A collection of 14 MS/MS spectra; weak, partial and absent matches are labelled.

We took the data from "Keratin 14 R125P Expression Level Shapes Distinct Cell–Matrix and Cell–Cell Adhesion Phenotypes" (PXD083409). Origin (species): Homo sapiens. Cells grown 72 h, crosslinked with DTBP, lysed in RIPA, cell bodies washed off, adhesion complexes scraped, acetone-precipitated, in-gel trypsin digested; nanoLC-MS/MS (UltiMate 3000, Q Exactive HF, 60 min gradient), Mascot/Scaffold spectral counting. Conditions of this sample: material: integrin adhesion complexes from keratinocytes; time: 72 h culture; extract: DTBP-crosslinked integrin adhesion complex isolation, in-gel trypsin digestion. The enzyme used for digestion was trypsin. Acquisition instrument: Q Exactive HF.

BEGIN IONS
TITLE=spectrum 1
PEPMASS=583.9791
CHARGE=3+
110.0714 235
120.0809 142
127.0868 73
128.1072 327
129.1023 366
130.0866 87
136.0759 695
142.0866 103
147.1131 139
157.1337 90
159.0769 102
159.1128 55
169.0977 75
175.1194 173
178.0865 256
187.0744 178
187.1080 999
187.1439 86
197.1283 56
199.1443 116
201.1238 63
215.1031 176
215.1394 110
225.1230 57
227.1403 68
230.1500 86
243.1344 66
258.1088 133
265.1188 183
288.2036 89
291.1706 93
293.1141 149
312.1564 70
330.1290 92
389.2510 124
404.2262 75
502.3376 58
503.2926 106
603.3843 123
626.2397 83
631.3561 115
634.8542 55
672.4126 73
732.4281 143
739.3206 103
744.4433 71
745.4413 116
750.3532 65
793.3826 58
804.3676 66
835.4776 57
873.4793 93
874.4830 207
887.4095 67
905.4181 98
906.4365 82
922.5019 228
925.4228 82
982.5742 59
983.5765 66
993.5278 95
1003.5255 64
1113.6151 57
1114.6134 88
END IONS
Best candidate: (+42.01)-YLYHGQTLETLGGKK
Certainty: likely
Precursor neutral mass: 1748.915 Da
Peak identities: 147.11 is y1, 389.25 is y4, 502.34 is y5, 603.38 is y6, 732.43 is y7, 634.85 is y12++, 804.37 is b6, 905.42 is b7, 129.10 is y1-H2O, 130.09 is y1-NH3, 1114.61 is y11-NH3, 887.41 is b7-H2O, 178.09 is a1, 291.17 is a2, 110.07 is imm H, 136.08 is imm Y

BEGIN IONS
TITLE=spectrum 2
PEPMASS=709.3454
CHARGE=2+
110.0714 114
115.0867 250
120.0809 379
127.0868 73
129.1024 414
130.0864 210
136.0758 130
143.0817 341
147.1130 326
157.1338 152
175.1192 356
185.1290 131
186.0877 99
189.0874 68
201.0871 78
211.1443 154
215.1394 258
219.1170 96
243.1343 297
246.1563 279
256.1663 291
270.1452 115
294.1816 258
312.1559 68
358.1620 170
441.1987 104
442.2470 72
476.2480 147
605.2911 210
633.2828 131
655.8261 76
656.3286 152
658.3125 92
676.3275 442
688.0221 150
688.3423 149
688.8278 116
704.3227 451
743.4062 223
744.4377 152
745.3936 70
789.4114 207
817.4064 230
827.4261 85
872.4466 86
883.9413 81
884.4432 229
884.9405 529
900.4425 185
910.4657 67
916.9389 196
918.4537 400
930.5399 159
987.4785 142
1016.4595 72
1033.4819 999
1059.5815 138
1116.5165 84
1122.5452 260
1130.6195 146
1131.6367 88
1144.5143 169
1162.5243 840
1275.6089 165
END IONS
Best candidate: AALEDT(+27.99)LAETEAR
Certainty: probable
PTMs: formylation on T6
Chemical formula: C58H96N16O25
Precursor error: +2.1 ppm
Backbone bonds with an ion: 10 of 12
Protein match: Keratin, type I cytoskeletal 19 (KRT19, P08727)
Precursor neutral mass: 1416.676 Da
Order not fixed by the main ion series: T10-E11
Peak identities: 175.12 is y1, 246.16 is y2, 476.25 is y4, 605.29 is y5, 676.33 is y6, 789.41 is y7, 918.45 is y8, 1033.48 is y9, 1162.52 is y10, 1275.61 is y11, 143.08 is b2, 256.17 is b3, 658.31 is y6-H2O, 900.44 is y8-H2O, 1016.46 is y9-NH3, 1144.51 is y10-H2O, 115.09 is a2, 157.13 is internal AL-CO, 185.13 is internal AL, 201.09 is internal AE, 215.14 is internal LE-CO, 243.13 is internal LE, 358.16 is internal LED

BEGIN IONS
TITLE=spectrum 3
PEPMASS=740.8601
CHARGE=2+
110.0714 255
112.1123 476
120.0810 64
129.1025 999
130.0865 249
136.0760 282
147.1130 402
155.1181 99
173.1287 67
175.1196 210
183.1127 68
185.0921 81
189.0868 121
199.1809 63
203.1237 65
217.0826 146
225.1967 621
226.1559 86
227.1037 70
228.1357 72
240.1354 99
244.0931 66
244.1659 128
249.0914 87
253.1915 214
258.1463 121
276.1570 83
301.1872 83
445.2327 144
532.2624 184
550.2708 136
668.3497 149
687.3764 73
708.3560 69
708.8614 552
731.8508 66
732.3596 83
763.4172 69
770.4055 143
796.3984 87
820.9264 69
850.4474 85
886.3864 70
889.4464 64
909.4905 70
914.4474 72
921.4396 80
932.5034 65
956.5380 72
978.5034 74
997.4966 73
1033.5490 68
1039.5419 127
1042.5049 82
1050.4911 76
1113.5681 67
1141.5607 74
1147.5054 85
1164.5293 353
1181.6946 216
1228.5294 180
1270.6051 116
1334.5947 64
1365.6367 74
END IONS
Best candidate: (+26.02)-ILNEM(+15.99)RDQYEK
Certainty: probable
PTMs: an acetaldehyde adduct on the N-terminus and oxidation on M5
Precursor error: +1.9 ppm
Backbone bonds with an ion: 5 of 10
Precursor neutral mass: 1479.706 Da
Order not fixed by the main ion series: I1-L2, N3-D7
Peak identities: 147.11 is y1, 276.16 is y2, 1228.53 is y9, 253.19 is b2, 914.45 is b7, 1042.50 is b8, 1334.59 is b10, 129.10 is y1-H2O, 130.09 is y1-NH3, 258.15 is y2-H2O, 921.44 is y7-CH4SO, 1050.49 is y8-CH4SO, 1164.53 is y9-CH4SO, 850.45 is b7-CH4SO, 978.50 is b8-CH4SO, 1141.56 is b9-CH4SO, 1270.61 is b10-CH4SO, 112.11 is a1, 225.20 is a2, 708.86 is prec-CH4SO++, 731.85 is prec-H2O++, 732.36 is prec-NH3++, 136.08 is imm Y

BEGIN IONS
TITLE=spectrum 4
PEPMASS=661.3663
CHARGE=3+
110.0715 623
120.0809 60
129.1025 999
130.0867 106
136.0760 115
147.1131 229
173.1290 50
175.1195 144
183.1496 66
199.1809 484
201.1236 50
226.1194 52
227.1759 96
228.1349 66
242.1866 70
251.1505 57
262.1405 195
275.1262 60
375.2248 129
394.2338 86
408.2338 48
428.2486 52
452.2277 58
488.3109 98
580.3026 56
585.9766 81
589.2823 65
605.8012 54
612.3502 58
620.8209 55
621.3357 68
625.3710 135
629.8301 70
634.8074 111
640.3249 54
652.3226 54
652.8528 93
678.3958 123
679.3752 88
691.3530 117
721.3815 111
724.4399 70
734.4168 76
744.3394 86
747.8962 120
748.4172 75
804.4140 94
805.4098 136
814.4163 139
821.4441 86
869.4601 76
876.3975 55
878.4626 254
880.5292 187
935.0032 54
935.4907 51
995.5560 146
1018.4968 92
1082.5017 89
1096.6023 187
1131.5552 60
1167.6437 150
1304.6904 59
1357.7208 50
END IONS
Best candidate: LLKADHHATN(+0.98)GVVHLIDK
Certainty: confident
PTMs: deamidation on N10
Chemical formula: C88H144N26O26
Precursor error: +1.3 ppm
Backbone bonds with an ion: 16 of 17
Protein match: Transforming growth factor-beta-induced protein ig-h3 (TGFBI, Q15582)
Precursor neutral mass: 1981.077 Da
Order not fixed by the main ion series: A4-D5
Peak identities: 147.11 is y1, 262.14 is y2, 375.22 is y3, 488.31 is y4, 625.37 is y5, 724.44 is y6, 880.53 is y8, 995.56 is y9, 1096.60 is y10, 1167.64 is y11, 1304.69 is y12, 652.85 is y12++, 721.38 is y13++, 814.42 is y15++, 878.46 is y16++, 585.98 is y16+++, 935.00 is y17++, 227.18 is b2, 678.40 is b6, 408.23 is b7++, 580.30 is b11++, 629.83 is b12++, 1357.72 is b13, 679.38 is b13++, 747.90 is b14++, 129.10 is y1-H2O, 130.09 is y1-NH3, 805.41 is y15-H2O++, 869.46 is b8-NH3, 620.82 is b12-H2O++, 199.18 is a2, 242.19 is internal LK, 251.15 is internal HL, 275.13 is internal HH, 428.25 is internal LKAD, 452.23 is internal KADH, 110.07 is imm H

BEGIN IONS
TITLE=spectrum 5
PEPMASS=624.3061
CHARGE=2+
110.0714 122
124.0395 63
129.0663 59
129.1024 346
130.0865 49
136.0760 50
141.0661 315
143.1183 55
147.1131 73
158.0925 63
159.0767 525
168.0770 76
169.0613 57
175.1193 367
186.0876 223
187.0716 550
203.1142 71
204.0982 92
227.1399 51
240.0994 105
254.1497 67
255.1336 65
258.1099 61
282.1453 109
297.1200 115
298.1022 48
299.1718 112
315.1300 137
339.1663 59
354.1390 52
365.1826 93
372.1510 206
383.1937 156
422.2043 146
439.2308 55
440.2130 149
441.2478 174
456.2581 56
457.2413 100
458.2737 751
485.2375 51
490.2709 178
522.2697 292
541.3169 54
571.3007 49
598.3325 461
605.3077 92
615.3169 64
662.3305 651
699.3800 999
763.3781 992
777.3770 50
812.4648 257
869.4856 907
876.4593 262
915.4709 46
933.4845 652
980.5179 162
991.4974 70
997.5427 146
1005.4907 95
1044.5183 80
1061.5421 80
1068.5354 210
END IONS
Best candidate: GEQGLTGM(+15.99)P(+15.99)GIR
Certainty: likely
Precursor neutral mass: 1246.598 Da
Peak identities: 175.12 is y1, 458.27 is y4, 605.31 is y5, 662.33 is y6, 763.38 is y7, 876.46 is y8, 933.48 is y9, 1061.54 is y10, 187.07 is b2, 315.13 is b3, 372.15 is b4, 485.24 is b5, 158.09 is y1-NH3, 441.25 is y4-NH3, 598.33 is y6-CH4SO, 699.38 is y7-CH4SO, 812.46 is y8-CH4SO, 869.49 is y9-CH4SO, 915.47 is y9-H2O, 997.54 is y10-CH4SO, 1044.52 is y10-NH3, 522.27 is y10-H2O++, 169.06 is b2-H2O, 297.12 is b3-H2O, 298.10 is b3-NH3, 354.14 is b4-H2O, 159.08 is a2, 457.24 is a5, 186.09 is internal QG, 240.10 is internal EQ-H2O, 258.11 is internal EQ, 299.17 is internal QGL

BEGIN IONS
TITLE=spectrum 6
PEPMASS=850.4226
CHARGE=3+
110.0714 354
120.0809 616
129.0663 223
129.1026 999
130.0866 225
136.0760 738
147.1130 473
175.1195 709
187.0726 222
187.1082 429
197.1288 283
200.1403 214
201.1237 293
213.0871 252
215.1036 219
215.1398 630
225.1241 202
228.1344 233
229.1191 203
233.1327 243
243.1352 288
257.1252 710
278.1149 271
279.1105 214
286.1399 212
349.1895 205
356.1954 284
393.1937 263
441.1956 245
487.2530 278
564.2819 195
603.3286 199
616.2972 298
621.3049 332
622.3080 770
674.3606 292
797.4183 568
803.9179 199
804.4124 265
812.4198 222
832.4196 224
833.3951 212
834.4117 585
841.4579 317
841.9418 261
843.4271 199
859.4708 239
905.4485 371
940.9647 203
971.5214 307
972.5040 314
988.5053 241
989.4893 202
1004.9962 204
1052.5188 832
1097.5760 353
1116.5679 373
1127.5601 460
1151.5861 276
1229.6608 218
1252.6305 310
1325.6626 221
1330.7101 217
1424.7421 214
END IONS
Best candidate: ELTDLNQEFETLQEK(+57.02)AQVNSR
Certainty: probable
PTMs: carbamidomethylation on K15
Chemical formula: C107H173N31O41
Precursor error: +2.1 ppm
Backbone bonds with an ion: 11 of 20
Protein match: Laminin subunit alpha-3 (LAMA3, Q16787)
Precursor neutral mass: 2548.246 Da
Order not fixed by the main ion series: E1-L2, T3-L5, N6-E8, F9-E10, Q17-S20
Peak identities: 175.12 is y1, 603.33 is y5, 674.36 is y6, 859.47 is y7, 988.51 is y8, 1116.57 is y9, 1229.66 is y10, 1330.71 is y11, 803.92 is y13++, 989.49 is y16++, 243.14 is b2, 841.46 is y7-H2O, 225.12 is b2-H2O, 441.20 is b4-H2O, 215.14 is a2, 356.20 is internal LNQ, 120.08 is imm F, 804.41 is y13++ iso1

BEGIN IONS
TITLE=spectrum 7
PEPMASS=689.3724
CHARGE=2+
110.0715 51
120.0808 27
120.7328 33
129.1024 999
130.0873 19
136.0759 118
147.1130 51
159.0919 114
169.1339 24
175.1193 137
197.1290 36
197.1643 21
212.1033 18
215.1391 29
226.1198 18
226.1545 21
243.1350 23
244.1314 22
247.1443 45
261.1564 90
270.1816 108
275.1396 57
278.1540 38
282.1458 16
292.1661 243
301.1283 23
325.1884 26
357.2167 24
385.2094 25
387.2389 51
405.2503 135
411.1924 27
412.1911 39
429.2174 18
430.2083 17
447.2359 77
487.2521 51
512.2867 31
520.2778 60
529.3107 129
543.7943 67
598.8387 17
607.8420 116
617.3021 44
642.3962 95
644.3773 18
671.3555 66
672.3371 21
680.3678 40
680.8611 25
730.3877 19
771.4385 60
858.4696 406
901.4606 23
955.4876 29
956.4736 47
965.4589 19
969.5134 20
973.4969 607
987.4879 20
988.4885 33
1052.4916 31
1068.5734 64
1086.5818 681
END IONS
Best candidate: YKLN(+0.98)SELPKER
Certainty: confident
PTMs: deamidation on N4
Chemical formula: C61H100N16O20
Precursor error: +0.2 ppm
Backbone bonds with an ion: 8 of 10
Protein match: Laminin subunit alpha-3 (LAMA3, Q16787)
Precursor neutral mass: 1376.730 Da
Order not fixed by the main ion series: P8-E10
Peak identities: 175.12 is y1, 529.31 is y4, 642.40 is y5, 771.44 is y6, 858.47 is y7, 973.50 is y8, 487.25 is y8++, 1086.58 is y9, 543.79 is y9++, 607.84 is y10++, 292.17 is b2, 405.25 is b3, 520.28 is b4, 512.29 is y4-NH3, 955.49 is y8-H2O, 956.47 is y8-NH3, 1068.57 is y9-H2O, 598.84 is y10-H2O++, 275.14 is b2-NH3, 387.24 is b3-H2O, 680.37 is prec-H2O++, 680.86 is prec-NH3++, 215.14 is internal EL-CO, 226.15 is internal PK, 243.14 is internal EL, 357.22 is internal KLN(+0.98), 136.08 is imm Y

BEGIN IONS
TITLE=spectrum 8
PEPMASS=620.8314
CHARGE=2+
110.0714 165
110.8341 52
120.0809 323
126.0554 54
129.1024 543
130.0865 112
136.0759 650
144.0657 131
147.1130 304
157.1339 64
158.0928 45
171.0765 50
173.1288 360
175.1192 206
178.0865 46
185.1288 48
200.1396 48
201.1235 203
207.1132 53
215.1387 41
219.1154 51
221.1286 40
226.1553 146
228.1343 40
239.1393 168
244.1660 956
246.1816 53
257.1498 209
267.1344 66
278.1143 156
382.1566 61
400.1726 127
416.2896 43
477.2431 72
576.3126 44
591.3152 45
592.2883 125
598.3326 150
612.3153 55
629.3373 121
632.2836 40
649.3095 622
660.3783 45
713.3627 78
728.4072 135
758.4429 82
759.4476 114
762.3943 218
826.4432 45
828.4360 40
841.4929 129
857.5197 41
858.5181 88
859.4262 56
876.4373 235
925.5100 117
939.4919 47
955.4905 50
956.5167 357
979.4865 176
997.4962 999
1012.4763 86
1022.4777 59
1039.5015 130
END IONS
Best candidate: (+42.01)-EIDLVNRDPK
Certainty: likely
Precursor neutral mass: 1239.648 Da
Peak identities: 147.11 is y1, 244.17 is y2, 629.34 is y5, 728.41 is y6, 841.49 is y7, 956.52 is y8, 400.17 is b3, 997.50 is b8, 129.10 is y1-H2O, 130.09 is y1-NH3, 226.16 is y2-H2O, 939.49 is y8-NH3, 267.13 is b2-H2O, 979.49 is b8-H2O, 144.07 is a1, 257.15 is a2

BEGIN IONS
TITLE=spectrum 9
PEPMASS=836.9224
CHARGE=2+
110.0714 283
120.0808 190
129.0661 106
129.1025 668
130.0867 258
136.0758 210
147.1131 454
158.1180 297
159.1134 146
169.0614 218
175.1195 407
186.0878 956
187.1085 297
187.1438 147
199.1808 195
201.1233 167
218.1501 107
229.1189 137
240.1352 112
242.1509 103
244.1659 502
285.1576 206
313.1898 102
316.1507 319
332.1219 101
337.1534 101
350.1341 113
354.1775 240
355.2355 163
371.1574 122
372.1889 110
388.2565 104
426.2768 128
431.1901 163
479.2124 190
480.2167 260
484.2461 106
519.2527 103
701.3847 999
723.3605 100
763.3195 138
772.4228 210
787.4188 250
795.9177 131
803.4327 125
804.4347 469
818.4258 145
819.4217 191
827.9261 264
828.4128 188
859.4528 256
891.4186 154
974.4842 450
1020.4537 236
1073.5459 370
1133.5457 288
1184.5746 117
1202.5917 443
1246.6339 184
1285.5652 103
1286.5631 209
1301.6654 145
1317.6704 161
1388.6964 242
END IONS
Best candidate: GQVSVEVDSAPGTDLAK
Certainty: confident
PTMs: none
Chemical formula: C70H117N19O28
Precursor error: -0.8 ppm
Backbone bonds with an ion: 11 of 16
Protein match: Keratin, type I cytoskeletal 19 (KRT19, P08727)
Precursor neutral mass: 1671.830 Da
Order not fixed by the main ion series: G1-Q2, P11-L15
Peak identities: 147.11 is y1, 218.15 is y2, 701.38 is y7, 772.42 is y8, 859.45 is y9, 974.48 is y10, 1073.55 is y11, 1202.59 is y12, 1301.67 is y13, 1388.70 is y14, 186.09 is b2, 285.16 is b3, 372.19 is b4, 129.10 is y1-H2O, 130.09 is y1-NH3, 201.12 is y2-NH3, 1184.57 is y12-H2O, 169.06 is b2-NH3, 354.18 is b4-H2O, 827.93 is prec-H2O++, 828.41 is prec-NH3++, 159.11 is internal VS-CO, 187.11 is internal VS, 229.12 is internal VE, 316.15 is internal SVE, 371.16 is internal DSAP

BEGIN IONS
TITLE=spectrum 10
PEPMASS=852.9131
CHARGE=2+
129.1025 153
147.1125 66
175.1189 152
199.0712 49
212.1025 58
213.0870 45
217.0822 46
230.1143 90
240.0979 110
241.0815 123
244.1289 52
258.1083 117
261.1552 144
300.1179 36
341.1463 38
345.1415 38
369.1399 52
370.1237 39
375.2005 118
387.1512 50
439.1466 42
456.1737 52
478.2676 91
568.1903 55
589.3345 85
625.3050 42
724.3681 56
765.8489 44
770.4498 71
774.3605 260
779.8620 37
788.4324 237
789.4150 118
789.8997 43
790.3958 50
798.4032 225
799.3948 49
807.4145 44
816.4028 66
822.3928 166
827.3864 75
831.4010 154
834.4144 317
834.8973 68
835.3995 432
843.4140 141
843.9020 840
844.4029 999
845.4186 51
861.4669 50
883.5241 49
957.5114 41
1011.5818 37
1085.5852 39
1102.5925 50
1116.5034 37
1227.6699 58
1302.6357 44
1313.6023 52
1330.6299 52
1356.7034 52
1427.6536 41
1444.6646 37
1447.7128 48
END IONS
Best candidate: RMEEEERLAEQQR selected as M+1
Certainty: possible
Next best: AADESERGMKVIENR (unlikely)
Precursor neutral mass: 1703.812 Da (M+1 peak)
Peak identities, taking the likeliest candidate: 175.12 is y1, 774.36 is y12++, 765.85 is y12-NH3++, 843.41 is prec-H2O++, 843.90 is prec-NH3++, 844.40 is prec-NH3++ iso1

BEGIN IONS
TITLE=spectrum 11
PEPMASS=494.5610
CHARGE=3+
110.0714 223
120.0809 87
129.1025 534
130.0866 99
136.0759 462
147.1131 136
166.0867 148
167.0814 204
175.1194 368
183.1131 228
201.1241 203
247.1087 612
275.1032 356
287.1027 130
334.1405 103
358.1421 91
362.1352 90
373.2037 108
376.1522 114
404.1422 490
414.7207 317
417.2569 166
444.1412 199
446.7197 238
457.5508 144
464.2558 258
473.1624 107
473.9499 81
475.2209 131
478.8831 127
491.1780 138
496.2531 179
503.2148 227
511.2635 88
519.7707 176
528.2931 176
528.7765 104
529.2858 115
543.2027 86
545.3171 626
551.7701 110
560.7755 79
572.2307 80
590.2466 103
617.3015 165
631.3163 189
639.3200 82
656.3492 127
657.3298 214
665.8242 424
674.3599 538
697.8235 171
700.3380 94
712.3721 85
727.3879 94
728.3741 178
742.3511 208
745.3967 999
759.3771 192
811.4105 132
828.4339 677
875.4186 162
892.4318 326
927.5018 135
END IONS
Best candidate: SQ(-17.03)YEVM(+15.99)AEQNRK
Certainty: likely
Precursor neutral mass: 1480.661 Da
Peak identities: 147.11 is y1, 417.26 is y3, 545.32 is y4, 674.36 is y5, 745.40 is y6, 373.20 is y6++, 892.43 is y7, 446.72 is y7++, 496.25 is y8++, 560.78 is y9++, 697.82 is y11++, 362.14 is b3, 491.18 is b4, 590.25 is b5, 129.10 is y1-H2O, 130.09 is y1-NH3, 528.29 is y4-NH3, 656.35 is y5-H2O, 657.33 is y5-NH3, 727.39 is y6-H2O, 728.37 is y6-NH3, 828.43 is y7-CH4SO, 414.72 is y7-CH4SO++, 927.50 is y8-CH4SO, 464.26 is y8-CH4SO++, 528.78 is y9-CH4SO++, 551.77 is y9-H2O++, 665.82 is y11-CH4SO++, 473.16 is b4-H2O, 572.23 is b5-H2O, 334.14 is a3, 247.11 is internal Q(-17.03)Y-CO, 275.10 is internal Q(-17.03)Y, 358.14 is internal EVM(+15.99)-H2O, 376.15 is internal EVM(+15.99), 503.21 is internal Q(-17.03)YEV, 136.08 is imm Y

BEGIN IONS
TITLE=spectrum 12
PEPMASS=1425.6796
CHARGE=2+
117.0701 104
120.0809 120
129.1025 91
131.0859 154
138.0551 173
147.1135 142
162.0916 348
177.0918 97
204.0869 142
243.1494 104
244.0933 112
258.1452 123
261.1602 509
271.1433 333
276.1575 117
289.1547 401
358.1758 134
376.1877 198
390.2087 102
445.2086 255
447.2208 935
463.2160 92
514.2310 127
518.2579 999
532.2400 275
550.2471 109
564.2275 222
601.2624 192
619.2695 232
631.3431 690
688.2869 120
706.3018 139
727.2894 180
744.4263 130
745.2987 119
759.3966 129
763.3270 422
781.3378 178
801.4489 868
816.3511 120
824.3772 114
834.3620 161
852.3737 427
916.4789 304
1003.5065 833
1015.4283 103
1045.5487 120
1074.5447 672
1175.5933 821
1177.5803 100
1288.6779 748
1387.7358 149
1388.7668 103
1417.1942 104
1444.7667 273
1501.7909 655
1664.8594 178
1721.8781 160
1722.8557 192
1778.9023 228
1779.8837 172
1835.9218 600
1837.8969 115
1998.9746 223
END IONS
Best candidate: (+42.01)-FVSSSSSGAYGGGYGGVLTASDGLLAGNEK
Certainty: probable
PTMs: acetylation on the N-terminus
Chemical formula: C123H188N32O46
Precursor error: +3.2 ppm
Backbone bonds with an ion: 25 of 29
Protein match: Keratin, type I cytoskeletal 19 (KRT19, P08727)
Precursor neutral mass: 2849.345 Da
Order not fixed by the main ion series: F1-V2, S6-G8, G27-N28
Peak identities: 147.11 is y1, 276.16 is y2, 447.22 is y4, 518.26 is y5, 631.34 is y6, 744.43 is y7, 801.45 is y8, 916.48 is y9, 1003.51 is y10, 1074.54 is y11, 1175.59 is y12, 1288.68 is y13, 1387.74 is y14, 1444.77 is y15, 1501.79 is y16, 1664.86 is y17, 1721.88 is y18, 1778.90 is y19, 1835.92 is y20, 1998.97 is y21, 289.15 is b2, 376.19 is b3, 463.22 is b4, 550.25 is b5, 781.34 is b8, 852.37 is b9, 1015.43 is b10, 129.10 is y1-H2O, 258.15 is y2-H2O, 271.14 is b2-H2O, 358.18 is b3-H2O, 445.21 is b4-H2O, 532.24 is b5-H2O, 619.27 is b6-H2O, 706.30 is b7-H2O, 763.33 is b8-H2O, 834.36 is b9-H2O, 162.09 is a1, 261.16 is a2, 824.38 is a9, 244.09 is internal NE, 120.08 is imm F

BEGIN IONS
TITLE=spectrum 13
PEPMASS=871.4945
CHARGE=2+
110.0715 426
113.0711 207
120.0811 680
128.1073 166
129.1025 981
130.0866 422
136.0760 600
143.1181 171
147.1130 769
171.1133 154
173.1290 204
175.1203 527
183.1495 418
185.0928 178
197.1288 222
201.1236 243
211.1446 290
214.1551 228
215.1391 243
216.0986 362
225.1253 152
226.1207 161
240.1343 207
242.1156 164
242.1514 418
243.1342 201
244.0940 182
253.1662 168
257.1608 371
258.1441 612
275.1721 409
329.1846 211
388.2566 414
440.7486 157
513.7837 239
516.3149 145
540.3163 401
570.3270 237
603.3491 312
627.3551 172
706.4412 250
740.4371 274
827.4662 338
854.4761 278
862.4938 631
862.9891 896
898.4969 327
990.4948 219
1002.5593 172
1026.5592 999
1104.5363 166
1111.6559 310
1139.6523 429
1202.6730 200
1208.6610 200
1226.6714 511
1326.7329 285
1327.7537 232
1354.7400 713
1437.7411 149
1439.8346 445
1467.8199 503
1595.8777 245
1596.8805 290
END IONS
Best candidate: no peptide assigned
Precursor neutral mass: 1740.974 Da

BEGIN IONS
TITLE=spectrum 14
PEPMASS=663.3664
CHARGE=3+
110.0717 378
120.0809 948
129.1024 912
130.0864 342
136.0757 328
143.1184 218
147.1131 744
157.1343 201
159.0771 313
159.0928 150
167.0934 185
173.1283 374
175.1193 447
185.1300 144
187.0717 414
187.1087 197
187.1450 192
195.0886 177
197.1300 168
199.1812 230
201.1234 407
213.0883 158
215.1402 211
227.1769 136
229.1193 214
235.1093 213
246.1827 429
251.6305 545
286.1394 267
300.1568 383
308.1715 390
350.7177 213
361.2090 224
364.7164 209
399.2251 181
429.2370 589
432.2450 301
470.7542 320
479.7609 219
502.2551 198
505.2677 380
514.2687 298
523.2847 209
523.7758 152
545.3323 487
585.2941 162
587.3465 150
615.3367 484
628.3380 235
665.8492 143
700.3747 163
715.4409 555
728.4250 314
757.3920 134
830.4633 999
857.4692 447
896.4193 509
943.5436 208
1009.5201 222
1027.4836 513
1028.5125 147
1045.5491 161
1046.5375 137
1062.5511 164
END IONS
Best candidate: GHLH(+57.02)LLETSIDGILADVK
Certainty: likely
Next best: GH(+57.02)LHLLETSIDGILADVK (unlikely)
Precursor neutral mass: 1987.077 Da
Peak identities, taking the likeliest candidate: 147.11 is y1, 246.18 is y2, 361.21 is y3, 432.25 is y4, 545.33 is y5, 715.44 is y7, 830.46 is y8, 943.54 is y9, 195.09 is b2, 308.17 is b3, 502.26 is b4, 251.63 is b4++, 615.34 is b5, 728.43 is b6, 364.72 is b6++, 857.47 is b7, 429.24 is b7++, 479.76 is b8++, 1045.55 is b9, 523.28 is b9++, 665.85 is b12++, 129.10 is y1-H2O, 130.09 is y1-NH3, 470.75 is b8-H2O++, 514.27 is b9-H2O++, 167.09 is a2, 587.35 is a5, 157.13 is internal LA-CO, 159.08 is internal AD-CO, 173.13 is internal SI-CO, 185.13 is internal LA, 187.07 is internal AD, 199.18 is internal LL-CO, 201.12 is internal SI, 227.18 is internal LL, 229.12 is internal ID, 286.14 is internal IDG, 300.16 is internal LAD, 399.23 is internal IDGI, 110.07 is imm H